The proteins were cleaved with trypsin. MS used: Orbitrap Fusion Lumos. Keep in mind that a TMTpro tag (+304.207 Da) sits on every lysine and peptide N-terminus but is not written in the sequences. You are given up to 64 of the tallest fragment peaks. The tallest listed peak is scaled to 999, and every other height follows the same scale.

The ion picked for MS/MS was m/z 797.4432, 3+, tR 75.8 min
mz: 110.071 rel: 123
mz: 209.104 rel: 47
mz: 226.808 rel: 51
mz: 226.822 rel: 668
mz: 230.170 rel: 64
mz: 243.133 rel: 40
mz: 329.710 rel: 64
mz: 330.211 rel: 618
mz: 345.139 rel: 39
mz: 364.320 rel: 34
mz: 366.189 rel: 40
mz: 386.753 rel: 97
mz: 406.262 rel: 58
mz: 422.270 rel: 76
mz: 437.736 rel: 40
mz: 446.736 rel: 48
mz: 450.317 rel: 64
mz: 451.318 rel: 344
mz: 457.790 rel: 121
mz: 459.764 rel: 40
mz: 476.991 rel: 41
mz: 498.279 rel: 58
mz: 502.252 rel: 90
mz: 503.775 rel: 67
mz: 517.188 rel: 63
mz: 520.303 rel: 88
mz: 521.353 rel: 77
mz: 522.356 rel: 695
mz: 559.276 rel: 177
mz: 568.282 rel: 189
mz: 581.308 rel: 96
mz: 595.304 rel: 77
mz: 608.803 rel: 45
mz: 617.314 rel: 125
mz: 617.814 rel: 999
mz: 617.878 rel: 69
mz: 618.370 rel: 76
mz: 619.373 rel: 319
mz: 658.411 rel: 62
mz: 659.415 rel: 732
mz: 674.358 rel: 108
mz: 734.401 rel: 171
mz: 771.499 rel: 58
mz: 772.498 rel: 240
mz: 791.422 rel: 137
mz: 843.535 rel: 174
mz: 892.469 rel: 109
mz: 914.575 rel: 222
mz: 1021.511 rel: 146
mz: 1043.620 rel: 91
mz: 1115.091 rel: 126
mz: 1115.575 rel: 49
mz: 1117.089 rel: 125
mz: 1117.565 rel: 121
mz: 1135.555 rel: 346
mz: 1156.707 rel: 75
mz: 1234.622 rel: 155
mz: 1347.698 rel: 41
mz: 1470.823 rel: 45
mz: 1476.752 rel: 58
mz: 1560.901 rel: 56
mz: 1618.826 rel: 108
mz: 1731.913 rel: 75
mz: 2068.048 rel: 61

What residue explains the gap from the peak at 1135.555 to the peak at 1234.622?
Observed 99.067, residue mass 99.068, matched to valine (V).

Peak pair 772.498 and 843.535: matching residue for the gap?
The gap equals 71.037 and corresponds to alanine (A), which has a residue mass of 71.037.

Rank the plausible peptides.
TNVN[+0.9840]GTENVLEAAIHAK
Estimated confidence: 0.99

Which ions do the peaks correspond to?
y1 at 451.32, y2 at 522.36, y3 at 659.42, y3(2+) at 330.21, y4 at 772.50, y4(2+) at 386.75, y5 at 843.54, y5(2+) at 422.27, y6 at 914.58, y6(2+) at 457.79, y7 at 1043.62, y8 at 1156.71, b1 at 406.26, b2 at 520.30, b3 at 619.37, b4 at 734.40, b5 at 791.42, b6 at 892.47, b7 at 1021.51, b8 at 1135.56, b9 at 1234.62, b10 at 1347.70, b11 at 1476.75, b13 at 1618.83, b14 at 1731.91, internal HA at 209.10, internal LE at 243.13, internal TEN at 345.14, H immonium at 110.07

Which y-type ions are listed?
y1, y2, y3, y4, y5, y6, y7 and y8.

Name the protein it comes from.
UDP-glucose 4-epimerase (capE, Q6MME2), residues 102 to 118.

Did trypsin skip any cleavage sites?
It has none.

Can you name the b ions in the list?
b1, b2, b3, b4, b5, b6, b7, b8, b9, b10, b11, b13 and b14.